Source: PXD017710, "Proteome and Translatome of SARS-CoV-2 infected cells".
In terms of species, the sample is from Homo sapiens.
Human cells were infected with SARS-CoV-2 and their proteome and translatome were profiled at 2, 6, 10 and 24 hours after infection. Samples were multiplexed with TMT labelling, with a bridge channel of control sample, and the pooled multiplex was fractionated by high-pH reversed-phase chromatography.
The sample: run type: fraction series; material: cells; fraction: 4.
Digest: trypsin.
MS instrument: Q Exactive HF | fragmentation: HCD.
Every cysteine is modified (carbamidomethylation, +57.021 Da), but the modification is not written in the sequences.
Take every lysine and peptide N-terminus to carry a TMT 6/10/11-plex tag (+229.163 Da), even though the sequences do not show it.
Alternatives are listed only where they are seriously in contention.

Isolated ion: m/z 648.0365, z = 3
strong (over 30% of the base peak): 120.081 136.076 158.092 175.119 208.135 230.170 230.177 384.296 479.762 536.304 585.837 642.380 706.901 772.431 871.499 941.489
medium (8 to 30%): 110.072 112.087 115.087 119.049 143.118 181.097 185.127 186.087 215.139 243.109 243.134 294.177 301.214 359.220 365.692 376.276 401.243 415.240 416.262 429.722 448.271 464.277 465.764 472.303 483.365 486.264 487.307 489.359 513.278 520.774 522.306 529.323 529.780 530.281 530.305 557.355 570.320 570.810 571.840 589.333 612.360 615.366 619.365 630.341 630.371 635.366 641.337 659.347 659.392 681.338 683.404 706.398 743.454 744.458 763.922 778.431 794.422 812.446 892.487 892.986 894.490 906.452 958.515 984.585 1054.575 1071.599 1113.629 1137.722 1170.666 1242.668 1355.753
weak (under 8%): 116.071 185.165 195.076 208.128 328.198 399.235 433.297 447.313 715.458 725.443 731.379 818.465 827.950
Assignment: SNRLEELVLENAGLR (0.99)
PTMs: only the fixed ones
Molecular formula: C80[13C]4H145N24[15N]O27
Monoisotopic mass: 1941.0846 Da
Error: +1.6 ppm
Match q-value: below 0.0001
Taxon: Homo sapiens
Residues the ladder does not order: S1-R3, A12-G13
Fragment annotation: Imm-R-NH3 = 112.09 | y1-NH3 = 158.09 | y1 = 175.12 | tag ion = 230.17 | internal NAG = 243.11 | b3++ = 294.18 | y3-NH3 = 328.20 | y4-NH3 = 399.24 | b5++ = 415.24 | y4 = 416.26 | b6++ = 479.76 | y5-NH3 = 513.28 | y5 = 530.31 | b7++ = 536.30 | b3-NH3 = 570.32 | b8++ = 585.84 | y6-H2O = 641.34 | b9++ = 642.38 | y6 = 659.35 | b4-NH3 = 683.40 | b10++ = 706.90 | b11++ = 763.92 | y7 = 772.43 | b5-NH3 = 812.45 | b13++ = 827.95 | y8 = 871.50 | b6-NH3 = 941.49 | b6 = 958.52 | y9 = 984.59 | b7-NH3 = 1054.58 | b7 = 1071.60 | y10 = 1113.63 | b8 = 1170.67 | y11 = 1242.67 | y12 = 1355.75